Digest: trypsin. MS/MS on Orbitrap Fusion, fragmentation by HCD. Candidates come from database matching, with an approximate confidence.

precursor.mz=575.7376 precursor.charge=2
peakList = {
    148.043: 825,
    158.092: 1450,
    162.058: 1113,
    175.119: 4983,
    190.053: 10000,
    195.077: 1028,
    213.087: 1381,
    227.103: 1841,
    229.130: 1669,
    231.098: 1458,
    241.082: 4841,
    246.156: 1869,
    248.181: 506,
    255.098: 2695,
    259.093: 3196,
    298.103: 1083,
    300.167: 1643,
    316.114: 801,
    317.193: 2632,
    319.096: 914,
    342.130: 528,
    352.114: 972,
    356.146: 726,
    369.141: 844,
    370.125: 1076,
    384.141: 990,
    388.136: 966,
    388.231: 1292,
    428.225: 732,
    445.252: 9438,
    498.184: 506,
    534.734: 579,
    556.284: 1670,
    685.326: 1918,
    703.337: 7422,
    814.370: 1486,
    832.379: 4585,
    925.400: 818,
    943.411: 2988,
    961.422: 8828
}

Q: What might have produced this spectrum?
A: (+42.01)-M(+15.99)EEEEGAAAR [99%]

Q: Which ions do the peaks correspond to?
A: y1 (175.119), y2 (246.156), y3 (317.193), y4 (388.231), y5 (445.252), y7 (703.337), y8 (832.379), y9 (961.422), b1 (190.053), b2 (319.096), y1-NH3 (158.092), y2-NH3 (229.130), y3-NH3 (300.167), y5-NH3 (428.225), y6-H2O (556.284), y7-H2O (685.326), y8-H2O (814.370), y9-H2O (943.411), b2-CH4SO (255.098), b3-CH4SO (384.141), a1 (162.058), int EE-CO (231.098), int EE-H2O (241.082), int EE (259.093), int EEG-H2O (298.103), int EEG (316.114), int EEE-H2O (370.125), int EEE (388.136)